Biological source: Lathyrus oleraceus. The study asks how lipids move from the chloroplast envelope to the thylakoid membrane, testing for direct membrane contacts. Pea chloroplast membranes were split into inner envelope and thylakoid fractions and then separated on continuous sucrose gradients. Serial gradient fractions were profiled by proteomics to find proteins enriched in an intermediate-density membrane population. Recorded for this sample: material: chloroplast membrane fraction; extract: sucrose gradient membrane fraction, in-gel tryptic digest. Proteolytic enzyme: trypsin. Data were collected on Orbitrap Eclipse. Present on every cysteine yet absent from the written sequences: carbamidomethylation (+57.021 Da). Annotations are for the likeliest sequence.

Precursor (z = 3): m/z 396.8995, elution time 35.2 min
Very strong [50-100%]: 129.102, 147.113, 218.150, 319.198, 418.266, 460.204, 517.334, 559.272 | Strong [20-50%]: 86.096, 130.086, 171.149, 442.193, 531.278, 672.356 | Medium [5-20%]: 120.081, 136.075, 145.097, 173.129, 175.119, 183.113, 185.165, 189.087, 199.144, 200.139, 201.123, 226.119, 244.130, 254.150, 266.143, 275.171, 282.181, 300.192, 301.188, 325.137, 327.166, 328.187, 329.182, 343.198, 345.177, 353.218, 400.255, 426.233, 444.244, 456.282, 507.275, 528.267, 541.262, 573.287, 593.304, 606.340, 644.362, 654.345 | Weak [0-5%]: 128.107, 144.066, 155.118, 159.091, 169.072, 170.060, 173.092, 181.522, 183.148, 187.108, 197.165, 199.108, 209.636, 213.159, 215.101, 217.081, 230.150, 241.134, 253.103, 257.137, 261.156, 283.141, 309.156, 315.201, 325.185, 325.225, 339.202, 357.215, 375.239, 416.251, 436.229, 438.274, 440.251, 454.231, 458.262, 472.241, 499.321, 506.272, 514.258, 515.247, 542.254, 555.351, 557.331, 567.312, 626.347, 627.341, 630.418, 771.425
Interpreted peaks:
m/z 319.198: y3
m/z 418.266: y4
m/z 559.272: b5
m/z 460.204: b4
m/z 129.102: y1-H2O
m/z 218.150: y2
m/z 517.334: y5
m/z 147.113: y1
m/z 672.356: b6
m/z 86.096: immonium L/I
m/z 130.086: y1-NH3
m/z 531.278: a5
m/z 171.149: internal-VV-CO
m/z 442.193: b4-H2O
m/z 541.262: b5-H2O
m/z 343.198: internal-KDV
m/z 400.255: y4-H2O
m/z 456.282: internal-KDVL
m/z 345.177: b3
m/z 654.345: b6-H2O
m/z 327.166: b3-H2O
m/z 200.139: y2-H2O
m/z 444.244: internal-TKDV
m/z 282.181: internal-VVT-H2O
m/z 199.144: internal-VV
m/z 201.123: y2-NH3
m/z 644.362: a6
m/z 244.130: internal-KD
m/z 300.192: internal-VVT
m/z 185.165: internal-VL-CO
m/z 328.187: internal-DVL
m/z 301.188: y3-H2O
m/z 189.087: a2
m/z 215.101: internal-DV
m/z 173.092: b3++
m/z 187.108: internal-DV-CO
m/z 230.150: internal-TK
m/z 209.636: y4++
m/z 771.425: b7
m/z 630.418: y6
m/z 217.081: b2
m/z 213.159: internal-VL
m/z 499.321: y5-H2O
Interpretation: DTKDVLVVTAK (confident, 99%)
Mods: none
Molecular formula: C52H93N13O18
Monoisotopic mass: 1187.6762 Da
Error: +0.4 ppm
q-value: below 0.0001
Protein's organism: Pisum sativum
Stretches of unproven order: D1-T2